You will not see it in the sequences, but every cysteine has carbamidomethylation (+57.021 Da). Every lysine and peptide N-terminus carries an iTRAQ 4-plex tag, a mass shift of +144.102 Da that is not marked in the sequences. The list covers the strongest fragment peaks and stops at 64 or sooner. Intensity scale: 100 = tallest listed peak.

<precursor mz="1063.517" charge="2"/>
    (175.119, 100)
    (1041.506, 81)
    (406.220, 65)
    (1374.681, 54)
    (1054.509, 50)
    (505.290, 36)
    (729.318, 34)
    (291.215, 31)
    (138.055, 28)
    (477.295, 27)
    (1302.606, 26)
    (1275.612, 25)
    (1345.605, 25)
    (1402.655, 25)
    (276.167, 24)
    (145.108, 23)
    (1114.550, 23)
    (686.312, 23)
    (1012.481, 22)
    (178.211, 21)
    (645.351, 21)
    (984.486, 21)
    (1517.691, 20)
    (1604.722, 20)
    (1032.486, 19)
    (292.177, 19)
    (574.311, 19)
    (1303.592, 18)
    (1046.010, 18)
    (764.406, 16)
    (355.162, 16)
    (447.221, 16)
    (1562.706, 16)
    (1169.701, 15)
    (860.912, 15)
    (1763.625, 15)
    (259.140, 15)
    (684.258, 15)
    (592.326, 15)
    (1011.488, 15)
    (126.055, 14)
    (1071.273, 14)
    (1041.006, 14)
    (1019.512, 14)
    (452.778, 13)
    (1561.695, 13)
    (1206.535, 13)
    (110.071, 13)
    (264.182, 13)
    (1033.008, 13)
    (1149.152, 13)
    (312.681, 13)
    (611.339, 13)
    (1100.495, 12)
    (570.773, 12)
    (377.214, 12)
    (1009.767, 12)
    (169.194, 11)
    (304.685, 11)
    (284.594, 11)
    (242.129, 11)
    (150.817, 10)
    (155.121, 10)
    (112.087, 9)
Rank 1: FNVSATPEQYVPYSTTR, carrying a sodium ion in place of a proton (+21.982 Da) at an undetermined site (90%)
Protein's organism: Mus musculus; Measured neutral mass: 2125.019 Da
Fragment annotation:
    (175.119, 100) (y1)
    (1041.506, 81) (?)
    (406.220, 65) (b2)
    (1374.681, 54) (?)
    (1054.509, 50) (prec-H2O(2+))
    (505.290, 36) (b3)
    (729.318, 34) (?)
    (291.215, 31) (?)
    (138.055, 28) (?)
    (477.295, 27) (a3)
    (1302.606, 26) (?)
    (1275.612, 25) (a10)
    (1345.605, 25) (y11-NH3)
    (1402.655, 25) (?)
    (276.167, 24) (y2)
    (145.108, 23) (whole tag)
    (1114.550, 23) (y9)
    (686.312, 23) (?)
    (1012.481, 22) (b8)
    (178.211, 21) (?)
    (645.351, 21) (b5-H2O)
    (984.486, 21) (a8)
    (1517.691, 20) (y13-NH3)
    (1604.722, 20) (y14-NH3)
    (1032.486, 19) (?)
    (292.177, 19) (b1)
    (574.311, 19) (b4-H2O)
    (1303.592, 18) (b10)
    (1046.010, 18) (?)
    (764.406, 16) (b6)
    (355.162, 16) (?)
    (447.221, 16) (y4-NH3)
    (1562.706, 16) (?)
    (1169.701, 15) (?)
    (860.912, 15) (y15(2+))
    (1763.625, 15) (?)
    (259.140, 15) (y2-NH3)
    (684.258, 15) (?)
    (592.326, 15) (b4)
    (1011.488, 15) (?)
    (126.055, 14) (?)
    (1071.273, 14) (?)
    (1041.006, 14) (?)
    (1019.512, 14) (?)
    (452.778, 13) (?)
    (1561.695, 13) (?)
    (1206.535, 13) (?)
    (110.071, 13) (?)
    (264.182, 13) (a1)
    (1033.008, 13) (?)
    (1149.152, 13) (?)
    (312.681, 13) (?)
    (611.339, 13) (?)
    (1100.495, 12) (?)
    (570.773, 12) (?)
    (377.214, 12) (y3)
    (1009.767, 12) (?)
    (169.194, 11) (?)
    (304.685, 11) (?)
    (284.594, 11) (?)
    (242.129, 11) (?)
    (150.817, 10) (?)
    (155.121, 10) (?)
    (112.087, 9) (immonium R-NH3)

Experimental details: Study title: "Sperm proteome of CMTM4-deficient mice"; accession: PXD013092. The sample was obtained from Mus musculus. Sample conditions: material: sperm; itraq mix: Cmtm4 knockout and wild type. Cleavage enzyme: trypsin. The instrument used was Q Exactive.